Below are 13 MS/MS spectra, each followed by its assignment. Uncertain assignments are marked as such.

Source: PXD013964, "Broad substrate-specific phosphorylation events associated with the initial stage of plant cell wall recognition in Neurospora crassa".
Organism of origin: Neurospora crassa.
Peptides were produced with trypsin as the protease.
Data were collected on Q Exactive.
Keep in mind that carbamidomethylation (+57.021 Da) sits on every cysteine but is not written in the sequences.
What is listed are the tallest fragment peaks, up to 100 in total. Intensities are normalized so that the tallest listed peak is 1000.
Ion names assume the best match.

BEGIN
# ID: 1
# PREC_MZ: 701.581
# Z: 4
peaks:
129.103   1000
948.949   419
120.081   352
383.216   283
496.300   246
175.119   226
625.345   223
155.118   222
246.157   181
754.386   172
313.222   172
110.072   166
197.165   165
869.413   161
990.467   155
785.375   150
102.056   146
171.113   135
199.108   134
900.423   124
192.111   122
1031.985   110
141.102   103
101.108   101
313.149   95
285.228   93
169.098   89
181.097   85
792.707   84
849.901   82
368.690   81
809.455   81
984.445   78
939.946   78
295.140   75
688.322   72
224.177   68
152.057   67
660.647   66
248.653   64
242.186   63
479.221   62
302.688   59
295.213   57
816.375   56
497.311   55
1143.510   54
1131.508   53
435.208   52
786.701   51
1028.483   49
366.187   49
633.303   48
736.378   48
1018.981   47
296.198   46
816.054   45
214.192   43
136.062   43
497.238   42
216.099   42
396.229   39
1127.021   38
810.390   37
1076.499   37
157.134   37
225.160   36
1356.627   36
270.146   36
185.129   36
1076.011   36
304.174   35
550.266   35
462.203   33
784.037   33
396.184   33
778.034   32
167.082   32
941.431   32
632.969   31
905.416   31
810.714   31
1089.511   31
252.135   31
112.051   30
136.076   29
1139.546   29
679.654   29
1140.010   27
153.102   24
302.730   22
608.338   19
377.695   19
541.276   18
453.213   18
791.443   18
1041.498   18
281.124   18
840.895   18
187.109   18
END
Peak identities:
mz,ion
101.108,a1
102.056,immonium E
110.072,immonium H
120.081,immonium F
141.102,int(AP-CO)
157.134,int(IA-CO)
169.098,int(AP)
171.113,int(PT-CO)
175.119,y1
181.097,int(PT-H2O)
185.129,int(IA)
192.111,y3^2
199.108,int(PT)
214.192,a2
216.099,int(TN)
224.177,b2-H2O
225.160,b2-NH3
242.186,b2
246.157,y2
248.653,y4^2
252.135,y6^3
270.146,int(APT)
285.228,a3
295.140,int(PTN-H2O)
295.213,b3-H2O
296.198,b3-NH3
304.174,y5-H2O^2
313.149,int(PTN)
313.222,b3
366.187,y3-NH3
368.690,y6-H2O^2
377.695,y6^2
383.216,y3
435.208,y7^2
496.300,y4
541.276,int(PTEGR)
608.338,b6-NH3
625.345,y5
632.969,y17^3
633.303,y17^3 13C
736.378,y6-H2O
754.386,y6
785.375,y14^2
809.455,b8-H3PO4
840.895,y15-H2O^2
849.901,y15^2
869.413,y7
900.423,y16^2
939.946,y17-H2O^2
948.949,y17^2
984.445,y8
990.467,y18-H3PO4^2
1131.508,y9
1356.627,y12
Candidate sequences:
1. KIAPTNTT[+79.9663]PTEGRGPAFDDEELHAR (probable, 95%)
Protein: Kelch domain-containing protein-containing protein (pod-4, Q7SG00) | Protein positions: 36-60

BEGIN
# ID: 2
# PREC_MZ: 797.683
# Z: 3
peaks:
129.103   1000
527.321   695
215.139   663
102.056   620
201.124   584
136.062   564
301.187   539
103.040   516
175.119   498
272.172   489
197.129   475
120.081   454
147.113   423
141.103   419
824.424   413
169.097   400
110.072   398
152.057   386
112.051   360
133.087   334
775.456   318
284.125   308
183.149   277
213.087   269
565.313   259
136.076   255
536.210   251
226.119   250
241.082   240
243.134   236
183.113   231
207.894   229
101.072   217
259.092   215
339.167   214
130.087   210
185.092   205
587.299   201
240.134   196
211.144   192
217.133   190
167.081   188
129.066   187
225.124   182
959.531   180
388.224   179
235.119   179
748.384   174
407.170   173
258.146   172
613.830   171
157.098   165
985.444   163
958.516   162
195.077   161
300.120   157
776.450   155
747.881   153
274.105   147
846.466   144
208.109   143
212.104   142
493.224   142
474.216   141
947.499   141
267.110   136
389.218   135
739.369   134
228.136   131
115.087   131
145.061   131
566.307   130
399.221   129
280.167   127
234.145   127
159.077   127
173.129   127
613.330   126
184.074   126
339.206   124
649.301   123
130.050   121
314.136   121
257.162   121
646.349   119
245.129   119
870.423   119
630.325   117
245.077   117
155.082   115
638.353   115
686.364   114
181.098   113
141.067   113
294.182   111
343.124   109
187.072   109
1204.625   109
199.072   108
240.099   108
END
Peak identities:
mz,ion
101.072,immonium Q
102.056,a1
110.072,immonium H
120.081,immonium F
129.103,y1-H2O
130.087,y1-NH3
147.113,y1
215.139,a2
225.124,b2-H2O
243.134,b2
301.187,y3
339.167,b3-H2O
388.224,y4
630.325,y6
824.424,y8
1204.625,y12-H3PO4
Candidate sequences:
1. ELNPFSS[+79.9663]PHPTLS[+79.9663]PPNQSPGK (possible, 50%)
2. ELNPFS[+79.9663]SPHPTLS[+79.9663]PPNQSPGK (unlikely, 20%)
3. ELNPFSS[+79.9663]PHPT[+79.9663]LSPPNQSPGK (unlikely, 5%)
4. ELNPFS[+79.9663]S[+79.9663]PHPTLSPPNQSPGK (unlikely, 5%)
The peaks do not settle the modification site.

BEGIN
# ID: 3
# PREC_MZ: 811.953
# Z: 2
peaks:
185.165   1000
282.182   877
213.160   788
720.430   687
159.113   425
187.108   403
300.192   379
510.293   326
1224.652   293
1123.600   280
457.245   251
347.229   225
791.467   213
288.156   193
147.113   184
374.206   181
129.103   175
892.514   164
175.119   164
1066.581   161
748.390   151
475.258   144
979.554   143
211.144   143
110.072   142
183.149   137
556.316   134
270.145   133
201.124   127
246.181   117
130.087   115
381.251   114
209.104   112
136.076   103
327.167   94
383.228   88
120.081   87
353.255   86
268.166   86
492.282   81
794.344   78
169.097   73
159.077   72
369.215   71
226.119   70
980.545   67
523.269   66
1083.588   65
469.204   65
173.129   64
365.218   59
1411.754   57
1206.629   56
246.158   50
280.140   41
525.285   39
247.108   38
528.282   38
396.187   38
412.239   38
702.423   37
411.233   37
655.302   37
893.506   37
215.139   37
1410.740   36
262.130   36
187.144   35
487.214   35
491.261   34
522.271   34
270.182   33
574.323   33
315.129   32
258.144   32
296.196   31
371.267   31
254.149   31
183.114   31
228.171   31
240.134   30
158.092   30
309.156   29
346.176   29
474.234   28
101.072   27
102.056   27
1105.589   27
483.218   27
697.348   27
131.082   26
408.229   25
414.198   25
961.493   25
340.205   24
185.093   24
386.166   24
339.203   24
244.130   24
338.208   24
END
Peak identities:
mz,ion
129.103,y1-H2O
130.087,y1-NH3
131.082,int(TG-CO)
136.076,immonium Y
147.113,y1
159.077,int(TG)
159.113,int(VS-CO)
169.097,int(AP)
173.129,int(VT-CO)
183.114,int(VT-H2O)
183.149,int(PI-CO)
185.165,a2
187.108,int(VS)
201.124,int(VT)
211.144,int(PI)
213.160,b2
228.171,y2-H2O
240.134,int(VTG-H2O)
246.181,y2
258.144,int(VTG)
270.145,int(TAP)
282.182,b3-H2O
288.156,int(SVT)
300.192,b3
347.229,y3
374.206,int(PIY)
381.251,b4-H2O
383.228,int(TAPI)
475.258,int(PIYT)
492.282,y4-H2O
510.293,y4
525.285,y10-NH3^2
574.323,int(PIYTV)
702.423,y6-H2O
720.430,y6
791.467,y7
892.514,y8
979.554,y9
1066.581,y10
1105.589,y11-H2O
1123.600,y11
1206.629,y12-H2O
1224.652,y12
1410.740,y14
1411.754,y14 13C
Candidate sequences:
1. IVSVTGSSTAPIYTVK (confident, 99%)
Protein: Tudor domain-containing protein (NCU04794, Q7S6P1) | Protein positions: 154-169

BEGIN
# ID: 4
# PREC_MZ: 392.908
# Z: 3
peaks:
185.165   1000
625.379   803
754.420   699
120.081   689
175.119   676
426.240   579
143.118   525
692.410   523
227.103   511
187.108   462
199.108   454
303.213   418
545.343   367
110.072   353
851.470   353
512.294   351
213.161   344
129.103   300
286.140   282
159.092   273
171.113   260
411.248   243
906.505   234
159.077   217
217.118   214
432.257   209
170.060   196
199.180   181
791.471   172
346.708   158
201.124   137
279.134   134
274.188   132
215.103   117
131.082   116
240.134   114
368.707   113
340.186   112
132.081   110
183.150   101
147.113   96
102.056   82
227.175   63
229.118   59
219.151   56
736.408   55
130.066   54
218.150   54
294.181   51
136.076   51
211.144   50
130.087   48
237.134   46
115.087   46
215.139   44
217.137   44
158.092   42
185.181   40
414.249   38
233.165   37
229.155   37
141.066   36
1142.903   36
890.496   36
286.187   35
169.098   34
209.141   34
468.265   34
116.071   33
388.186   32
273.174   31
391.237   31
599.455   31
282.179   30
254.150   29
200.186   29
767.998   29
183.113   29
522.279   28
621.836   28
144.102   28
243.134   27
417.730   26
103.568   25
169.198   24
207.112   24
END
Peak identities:
mz,ion
102.056,immonium E
110.072,immonium H
158.092,y1-NH3
175.119,y1
185.165,a2
213.161,b2
274.188,y2
340.186,int(LPE)
368.707,y6-H2O^2
411.248,y3
417.730,y7-NH3^2
426.240,y7^2
512.294,y4
625.379,y5
736.408,y6-H2O
754.420,y6
851.470,y7
Candidate sequences:
1. VILPELTHVR (confident, 99%)
Protein: Cytochrome c oxidase subunit 2 (cox-2, P00411) | Protein positions: 166-175

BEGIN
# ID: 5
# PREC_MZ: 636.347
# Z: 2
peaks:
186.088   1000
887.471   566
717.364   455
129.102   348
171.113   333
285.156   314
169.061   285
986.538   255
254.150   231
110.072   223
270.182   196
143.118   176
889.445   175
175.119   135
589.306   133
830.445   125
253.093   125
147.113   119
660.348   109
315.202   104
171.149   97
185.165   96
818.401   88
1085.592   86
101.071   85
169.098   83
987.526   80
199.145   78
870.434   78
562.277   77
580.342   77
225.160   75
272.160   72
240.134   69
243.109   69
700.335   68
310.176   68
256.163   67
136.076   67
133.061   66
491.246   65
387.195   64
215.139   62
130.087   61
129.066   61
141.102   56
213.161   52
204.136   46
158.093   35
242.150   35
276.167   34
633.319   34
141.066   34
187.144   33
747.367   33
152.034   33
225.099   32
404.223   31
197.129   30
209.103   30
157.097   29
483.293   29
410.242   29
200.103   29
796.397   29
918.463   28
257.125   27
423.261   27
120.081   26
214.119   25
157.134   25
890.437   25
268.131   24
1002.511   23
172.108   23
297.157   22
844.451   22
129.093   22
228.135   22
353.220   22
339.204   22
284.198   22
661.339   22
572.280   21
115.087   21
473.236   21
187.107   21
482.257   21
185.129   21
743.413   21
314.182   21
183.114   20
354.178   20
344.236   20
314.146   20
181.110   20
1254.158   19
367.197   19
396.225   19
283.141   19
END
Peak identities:
mz,ion
129.102,y1-H2O
130.087,y1-NH3
143.118,a2
147.113,y1
171.113,b2
187.107,y2-NH3
204.136,y2
270.182,b3
473.236,y5-H2O
491.246,y5
562.277,y6
633.319,y7
747.367,y8
818.401,y9
889.445,y10
1002.511,y11
Candidate sequences:
1. AVVLAANAAGTEGK (probable, 90%)
Protein: Homocysteine S-methyltransferase (NCU00799, Q7SFT2) | Protein positions: 103-116

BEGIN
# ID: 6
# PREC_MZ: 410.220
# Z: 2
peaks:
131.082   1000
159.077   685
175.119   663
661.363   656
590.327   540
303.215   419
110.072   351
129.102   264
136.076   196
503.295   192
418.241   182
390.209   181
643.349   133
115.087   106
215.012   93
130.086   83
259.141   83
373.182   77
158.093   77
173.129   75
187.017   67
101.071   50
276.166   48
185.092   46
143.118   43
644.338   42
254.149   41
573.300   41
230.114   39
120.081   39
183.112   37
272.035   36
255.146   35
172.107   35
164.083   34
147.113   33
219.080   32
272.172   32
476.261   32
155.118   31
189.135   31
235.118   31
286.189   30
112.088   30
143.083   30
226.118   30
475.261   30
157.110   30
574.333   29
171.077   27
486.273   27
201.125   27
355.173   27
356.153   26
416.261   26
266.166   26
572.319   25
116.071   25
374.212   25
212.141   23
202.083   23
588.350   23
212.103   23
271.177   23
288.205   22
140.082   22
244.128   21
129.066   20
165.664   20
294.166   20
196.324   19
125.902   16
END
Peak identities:
mz,ion
101.071,a1
112.088,immonium R-NH3
157.110,y1-H2O
158.093,y1-NH3
175.119,y1
212.103,b2-H2O
230.114,b2
259.141,y2-NH3
276.166,y2
373.182,y3-NH3
390.209,y3
486.273,y4-NH3
503.295,y4
572.319,y5-H2O
573.300,y5-NH3
590.327,y5
Candidate sequences:
1. QTSLNTR (confident, 99%)
Protein: Uncharacterized protein (NCU16787, V5IQ22) | Protein positions: 37-43

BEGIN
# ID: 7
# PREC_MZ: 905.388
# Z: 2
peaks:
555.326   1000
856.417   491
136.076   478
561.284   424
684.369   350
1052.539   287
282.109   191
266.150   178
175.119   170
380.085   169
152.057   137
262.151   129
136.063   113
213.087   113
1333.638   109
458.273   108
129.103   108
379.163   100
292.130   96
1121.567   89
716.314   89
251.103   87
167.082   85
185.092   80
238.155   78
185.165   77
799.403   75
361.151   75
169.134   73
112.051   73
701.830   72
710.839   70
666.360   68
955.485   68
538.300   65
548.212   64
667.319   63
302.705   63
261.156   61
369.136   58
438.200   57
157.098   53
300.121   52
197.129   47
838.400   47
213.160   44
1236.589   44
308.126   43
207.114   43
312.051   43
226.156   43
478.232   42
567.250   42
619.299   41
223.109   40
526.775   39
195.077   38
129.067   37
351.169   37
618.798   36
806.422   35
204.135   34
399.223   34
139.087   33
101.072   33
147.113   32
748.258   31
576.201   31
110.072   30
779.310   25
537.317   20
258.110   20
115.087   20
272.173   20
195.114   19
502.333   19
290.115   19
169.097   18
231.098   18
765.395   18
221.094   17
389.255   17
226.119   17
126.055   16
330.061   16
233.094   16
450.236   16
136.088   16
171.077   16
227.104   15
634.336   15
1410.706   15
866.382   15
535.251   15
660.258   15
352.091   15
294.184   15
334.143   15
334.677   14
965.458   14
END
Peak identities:
mz,ion
101.072,a2
129.067,b2
129.103,int(VG-CO)
136.076,immonium Y
157.098,int(VG)
167.082,int(SP-H2O)
169.134,int(PV-CO)
175.119,y1
185.092,int(SP)
195.114,int(PP)
197.129,int(PV)
213.087,int(PD)
221.094,int(GY)
223.109,int(YS-CO)
227.104,int(EP)
233.094,int(YS-H2O)
251.103,int(YS)
262.151,y2
282.109,int(SPD-H2O)
290.115,int(GYS-H2O)
292.130,b3
294.184,int(PPV)
300.121,int(SPD)
308.126,int(GYS)
351.169,a4
361.151,b4-H2O
379.163,b4
380.085,int(PDS[+79.9663])
458.273,y4
526.775,y10^2
537.317,y5-H2O
538.300,y5-NH3
555.326,y5
561.284,y11-H3PO4^2
618.798,y12-H3PO4^2
619.299,y12-H3PO4^2 13C
660.258,b7-H3PO4
666.360,y6-H2O
667.319,y13-H3PO4^2
684.369,y6
710.839,y14-H3PO4^2
716.314,y13^2
799.403,y7
838.400,y8-H2O
856.417,y8
955.485,y9
1052.539,y10
1121.567,y11-H3PO4
1236.589,y12-H3PO4
1333.638,y13-H3PO4
Candidate sequences:
1. AGYSPDS[+79.9663]PVGDEPPVSR (confident, 99%)
Protein: J domain-containing protein (NCU05199, V5IMV3) | Protein positions: 226-242

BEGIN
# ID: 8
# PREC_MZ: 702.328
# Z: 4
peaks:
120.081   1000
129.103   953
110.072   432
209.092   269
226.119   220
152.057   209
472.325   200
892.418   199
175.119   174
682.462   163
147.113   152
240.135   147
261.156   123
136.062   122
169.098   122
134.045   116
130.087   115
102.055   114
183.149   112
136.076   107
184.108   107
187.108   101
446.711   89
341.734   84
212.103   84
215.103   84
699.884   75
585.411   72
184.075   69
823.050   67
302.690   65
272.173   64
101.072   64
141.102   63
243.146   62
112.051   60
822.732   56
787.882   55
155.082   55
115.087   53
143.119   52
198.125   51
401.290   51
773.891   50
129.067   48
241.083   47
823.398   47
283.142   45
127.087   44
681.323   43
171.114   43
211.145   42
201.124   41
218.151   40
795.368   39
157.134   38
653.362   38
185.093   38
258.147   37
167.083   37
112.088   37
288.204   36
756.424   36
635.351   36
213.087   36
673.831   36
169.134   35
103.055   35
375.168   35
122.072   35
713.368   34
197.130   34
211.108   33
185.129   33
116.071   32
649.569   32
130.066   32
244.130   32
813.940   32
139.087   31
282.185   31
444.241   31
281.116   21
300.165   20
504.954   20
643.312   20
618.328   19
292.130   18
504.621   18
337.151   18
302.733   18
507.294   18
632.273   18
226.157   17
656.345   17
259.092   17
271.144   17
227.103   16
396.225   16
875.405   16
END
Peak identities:
mz,ion
101.072,immonium Q
102.055,immonium E
110.072,immonium H
112.088,immonium R-NH3
129.103,y1-H2O
130.087,y1-NH3
136.076,immonium Y
147.113,y1
226.119,b2-NH3
243.146,b2
244.130,y2-NH3
261.156,y2
272.173,a3
283.142,b3-NH3
300.165,b3
375.168,int(PNY)
446.711,y7^2
632.273,int(PNYQE)
681.323,y5
795.368,y6
892.418,y7
Candidate sequences:
1. NKGSTESLRPKDEPS[+79.9663]AHPNYQENK (possible, 45%)
2. NKGS[+79.9663]TESLRPKDEPSAHPNYQENK (unlikely, 20%)
3. NKGSTES[+79.9663]LRPKDEPSAHPNYQENK (unlikely, 10%)
4. NKGST[+79.9663]ESLRPKDEPSAHPNYQENK (unlikely, 10%)
The peaks do not settle the modification site.
Protein: Uncharacterized protein (NCU07003, Q7SAE8) | Protein positions: 57-80

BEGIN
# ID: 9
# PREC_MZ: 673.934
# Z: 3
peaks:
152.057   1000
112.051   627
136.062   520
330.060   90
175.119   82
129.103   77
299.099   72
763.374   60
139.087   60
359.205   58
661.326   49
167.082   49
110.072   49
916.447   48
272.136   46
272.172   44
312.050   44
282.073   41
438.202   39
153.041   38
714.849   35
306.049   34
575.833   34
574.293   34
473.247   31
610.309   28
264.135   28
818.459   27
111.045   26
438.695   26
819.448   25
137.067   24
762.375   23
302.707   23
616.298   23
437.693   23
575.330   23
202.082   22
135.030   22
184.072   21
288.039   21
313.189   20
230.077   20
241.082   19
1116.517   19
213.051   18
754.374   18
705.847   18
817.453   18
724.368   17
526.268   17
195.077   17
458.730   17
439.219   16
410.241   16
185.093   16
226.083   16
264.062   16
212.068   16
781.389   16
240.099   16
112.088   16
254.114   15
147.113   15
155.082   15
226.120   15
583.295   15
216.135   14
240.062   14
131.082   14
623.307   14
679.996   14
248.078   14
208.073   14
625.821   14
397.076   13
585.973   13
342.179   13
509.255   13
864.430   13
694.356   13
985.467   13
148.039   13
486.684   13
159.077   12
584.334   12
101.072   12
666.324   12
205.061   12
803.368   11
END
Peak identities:
mz,ion
112.088,immonium R-NH3
175.119,y1
202.082,a2
212.068,b2-H2O
213.051,b2-NH3
230.077,b2
299.099,b3-H3PO4
342.179,y3-NH3
359.205,y3
397.076,b3
458.730,y9^2
473.247,y4
574.293,y5
661.326,y6
666.324,y13-H3PO4^2
714.849,y14-H3PO4^2
762.375,y7
763.374,y15-H3PO4^2
916.447,y9
985.467,y10-H3PO4
1116.517,y11-H3PO4
Candidate sequences:
1. NDS[+79.9663]PPSKMS[+79.9663]PGTSTNPSR (confident, 98%)
Protein: Chromatin-remodeling ATPase INO80 (crf2-1, Q872I5) | Protein positions: 449-466

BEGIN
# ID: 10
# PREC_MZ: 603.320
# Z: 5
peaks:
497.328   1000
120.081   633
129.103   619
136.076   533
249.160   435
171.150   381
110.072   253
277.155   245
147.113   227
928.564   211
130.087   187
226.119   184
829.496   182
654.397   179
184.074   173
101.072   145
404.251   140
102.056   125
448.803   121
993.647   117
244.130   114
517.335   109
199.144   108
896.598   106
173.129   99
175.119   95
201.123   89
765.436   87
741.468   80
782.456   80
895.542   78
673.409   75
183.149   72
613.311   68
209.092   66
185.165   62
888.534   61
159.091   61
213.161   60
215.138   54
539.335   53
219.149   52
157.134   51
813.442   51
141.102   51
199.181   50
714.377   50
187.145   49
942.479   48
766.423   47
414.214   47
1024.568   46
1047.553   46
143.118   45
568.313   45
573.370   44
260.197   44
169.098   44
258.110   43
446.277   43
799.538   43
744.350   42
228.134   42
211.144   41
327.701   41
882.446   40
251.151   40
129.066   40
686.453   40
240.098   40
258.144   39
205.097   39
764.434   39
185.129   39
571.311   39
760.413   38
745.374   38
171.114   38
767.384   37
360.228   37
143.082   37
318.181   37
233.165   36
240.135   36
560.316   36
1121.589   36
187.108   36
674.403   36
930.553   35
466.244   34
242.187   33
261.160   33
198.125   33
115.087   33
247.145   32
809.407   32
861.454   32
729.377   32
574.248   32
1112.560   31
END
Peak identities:
mz,ion
101.072,immonium Q
102.056,immonium E
110.072,immonium H
120.081,immonium F
129.103,y1-H2O
130.087,y1-NH3
147.113,y1
171.150,a2
199.144,b2
240.135,int(LGS-H2O)
242.187,y2-H2O
258.144,int(LGS)
260.197,y2
327.701,y6^2
404.251,y4
517.335,y5
568.313,y10-NH3^2
654.397,y6
764.434,y7-H2O
765.436,y7-NH3
782.456,y7
882.446,y15-NH3^2
895.542,y8
1024.568,y9
1047.553,y18^2
Candidate sequences:
1. VVDKSDQFSLLRDEVEQELQHLGSLK (probable, 90%)
Protein: GTPase activating protein Sar1 (NCU06122, Q7S5G6) | Protein positions: 599-624

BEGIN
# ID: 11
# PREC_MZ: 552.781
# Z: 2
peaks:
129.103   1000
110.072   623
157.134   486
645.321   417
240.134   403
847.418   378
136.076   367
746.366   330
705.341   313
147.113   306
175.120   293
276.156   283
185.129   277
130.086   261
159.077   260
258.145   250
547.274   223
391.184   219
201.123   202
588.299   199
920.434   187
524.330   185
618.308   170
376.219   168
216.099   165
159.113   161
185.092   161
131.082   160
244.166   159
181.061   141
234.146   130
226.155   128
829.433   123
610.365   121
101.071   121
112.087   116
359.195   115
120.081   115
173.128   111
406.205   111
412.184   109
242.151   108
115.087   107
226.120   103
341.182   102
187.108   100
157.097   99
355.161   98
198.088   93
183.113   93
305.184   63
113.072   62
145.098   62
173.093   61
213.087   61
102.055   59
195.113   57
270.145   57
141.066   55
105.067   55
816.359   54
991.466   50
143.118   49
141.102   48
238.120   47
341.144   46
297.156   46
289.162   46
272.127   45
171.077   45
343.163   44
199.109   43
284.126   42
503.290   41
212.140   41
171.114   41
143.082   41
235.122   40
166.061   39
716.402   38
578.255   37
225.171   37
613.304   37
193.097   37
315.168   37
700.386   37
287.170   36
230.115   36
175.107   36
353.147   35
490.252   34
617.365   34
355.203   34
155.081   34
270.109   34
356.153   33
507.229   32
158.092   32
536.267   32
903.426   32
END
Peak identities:
mz,ion
101.071,immonium Q
102.055,immonium E
129.103,y1-H2O
130.086,y1-NH3
147.113,y1
157.134,a2
185.129,b2
198.088,int(SAG-H2O)
216.099,int(SAG)
244.166,a3
258.145,y2-H2O
272.127,int(GVD)
276.156,y2
315.168,int(SAGV)
343.163,int(AGVD)
391.184,y3
490.252,y4
547.274,y5
618.308,y6
705.341,y7
920.434,y9
991.466,y10
Candidate sequences:
1. LASQSAGVDEK (confident, 99%)
Protein: Thioredoxin-like fold domain-containing protein (NCU02547, V5IQS2) | Protein positions: 192-202

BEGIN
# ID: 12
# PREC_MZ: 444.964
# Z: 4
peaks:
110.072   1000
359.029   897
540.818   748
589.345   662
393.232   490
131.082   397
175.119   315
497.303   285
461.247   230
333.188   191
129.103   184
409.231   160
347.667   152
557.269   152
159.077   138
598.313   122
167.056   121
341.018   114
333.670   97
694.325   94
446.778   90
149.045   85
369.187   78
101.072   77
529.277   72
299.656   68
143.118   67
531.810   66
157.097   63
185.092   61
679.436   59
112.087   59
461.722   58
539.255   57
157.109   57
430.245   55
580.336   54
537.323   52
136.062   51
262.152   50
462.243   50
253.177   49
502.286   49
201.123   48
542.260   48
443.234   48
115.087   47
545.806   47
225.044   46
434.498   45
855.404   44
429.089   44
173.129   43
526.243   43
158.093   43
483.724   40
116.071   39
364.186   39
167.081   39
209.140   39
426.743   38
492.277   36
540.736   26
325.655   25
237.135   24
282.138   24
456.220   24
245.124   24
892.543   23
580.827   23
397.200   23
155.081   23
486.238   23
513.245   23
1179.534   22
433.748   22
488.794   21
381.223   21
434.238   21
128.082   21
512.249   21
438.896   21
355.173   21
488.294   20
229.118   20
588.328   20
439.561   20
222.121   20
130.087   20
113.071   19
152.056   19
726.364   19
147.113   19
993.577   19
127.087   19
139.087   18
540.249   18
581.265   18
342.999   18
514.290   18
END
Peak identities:
mz,ion
101.072,immonium Q
110.072,immonium H
112.087,immonium R-NH3
157.109,y1-H2O
158.093,y1-NH3
175.119,y1
222.121,y4-H2O^2
237.135,b2-NH3
245.124,y2-NH3
262.152,y2
299.656,y5^2
333.188,y3
347.667,b6^2
355.173,y6-NH3^2
369.187,b3
397.200,b7^2
443.234,y4-H2O
456.220,b4
461.247,y4
461.722,b8^2
483.724,y8-H2O^2
526.243,b9^2
539.255,b5-H2O
542.260,y9^2
557.269,b5
581.265,b10-H2O^2
694.325,b6
726.364,y6
855.404,y7
1179.534,b10
Candidate sequences:
1. RPDSTHVEEQHQASR (confident, 99%)
Protein: U4/U6.U5 small nuclear ribonucleoprotein 27kDa protein domain-containing protein (NCU17009, V5IML7) | Protein positions: 191-205

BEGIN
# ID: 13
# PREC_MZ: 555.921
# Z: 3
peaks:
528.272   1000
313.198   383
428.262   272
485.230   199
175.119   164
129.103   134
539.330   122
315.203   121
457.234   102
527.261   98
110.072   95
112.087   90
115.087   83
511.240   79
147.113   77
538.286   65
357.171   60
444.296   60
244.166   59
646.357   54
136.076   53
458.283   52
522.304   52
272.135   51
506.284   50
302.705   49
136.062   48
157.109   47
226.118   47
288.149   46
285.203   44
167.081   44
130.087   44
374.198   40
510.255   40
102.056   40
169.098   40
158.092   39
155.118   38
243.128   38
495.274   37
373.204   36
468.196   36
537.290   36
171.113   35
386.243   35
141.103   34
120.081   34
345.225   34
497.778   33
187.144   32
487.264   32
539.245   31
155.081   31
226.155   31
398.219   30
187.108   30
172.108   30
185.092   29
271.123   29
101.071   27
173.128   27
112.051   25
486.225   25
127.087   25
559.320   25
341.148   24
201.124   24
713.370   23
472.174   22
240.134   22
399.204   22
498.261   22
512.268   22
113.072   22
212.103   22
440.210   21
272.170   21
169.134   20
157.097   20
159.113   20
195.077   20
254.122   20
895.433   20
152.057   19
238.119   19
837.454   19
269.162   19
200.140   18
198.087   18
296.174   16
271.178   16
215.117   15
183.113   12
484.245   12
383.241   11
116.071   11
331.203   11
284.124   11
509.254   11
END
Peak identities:
mz,ion
101.071,immonium Q
102.056,immonium E
112.087,immonium R-NH3
157.097,a2
157.109,y1-H2O
158.092,y1-NH3
167.081,b2-H2O
175.119,y1
185.092,b2
271.178,y2-NH3
345.225,y3
444.296,y4
559.320,y5
646.357,y6
Candidate sequences:
1. SPQS[+79.9663]PQESVSDVGLR (possible, 45%)
2. SPQSPQES[+79.9663]VSDVGLR (unlikely, 30%)
3. S[+79.9663]PQSPQESVSDVGLR (unlikely, 15%)
The peaks do not settle the modification site.
Protein: BAG domain-containing protein (NCU01220, Q1K829) | Protein positions: 198-212